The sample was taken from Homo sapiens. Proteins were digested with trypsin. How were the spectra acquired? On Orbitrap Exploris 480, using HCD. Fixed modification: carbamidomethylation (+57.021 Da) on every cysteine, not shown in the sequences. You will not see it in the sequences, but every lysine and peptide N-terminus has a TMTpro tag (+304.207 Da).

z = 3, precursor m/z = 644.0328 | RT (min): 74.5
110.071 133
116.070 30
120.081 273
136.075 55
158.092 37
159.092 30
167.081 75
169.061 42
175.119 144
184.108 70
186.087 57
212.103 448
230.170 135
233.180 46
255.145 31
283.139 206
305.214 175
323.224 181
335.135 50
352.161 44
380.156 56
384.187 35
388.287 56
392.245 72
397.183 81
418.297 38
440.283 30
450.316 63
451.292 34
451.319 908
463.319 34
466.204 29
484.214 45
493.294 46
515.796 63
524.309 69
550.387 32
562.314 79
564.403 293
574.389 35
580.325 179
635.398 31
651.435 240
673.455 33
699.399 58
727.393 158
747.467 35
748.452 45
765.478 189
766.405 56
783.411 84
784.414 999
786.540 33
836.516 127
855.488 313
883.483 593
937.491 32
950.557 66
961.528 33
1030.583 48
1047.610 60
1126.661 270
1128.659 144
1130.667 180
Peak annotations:
- imm F, 120.081
- int. NA-CO, 158.092
- int. PN-CO, 184.108
- int. NA, 186.087
- int. PN, 212.103
- int. PNA, 283.139
- whole tag, 305.214
- b1+, 392.245
- int. PNAN, 397.183
- y1+, 451.319
- int. PNANS, 484.214
- b2+, 493.294
- y7-NH3++, 515.796
- y7++, 524.309
- b3-H2O+, 562.314
- y2+, 564.403
- b3+, 580.325
- y3+, 651.435
- a4+, 699.399
- b4+, 727.393
- y4-H2O+, 747.467
- y4-NH3+, 748.452
- y4+, 765.478
- b5-H2O+, 766.405
- b5+, 784.414
- y5+, 836.516
- a6+, 855.488
- b6+, 883.483
- y6+, 950.557
- y7-NH3+, 1030.583
- y7+, 1047.610
- y8-H2O+, 1128.659
Putative peptide: STSFGVPNANSIK
Assignment confidence: 99%
Not ruled out: none in contention
PTMs: only the fixed ones
Molecular formula: C73[13C]14H142N18[15N]4O26
Theoretical neutral mass: 1929.0817 Da
Precursor error: -2.6 ppm
Intensity explained: 74%
Cleavages seen: 12 of 12
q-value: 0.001
Protein: Smoothelin (SMTN, P53814)
Position in protein: 790-802
Observed mass: 1929.077 Da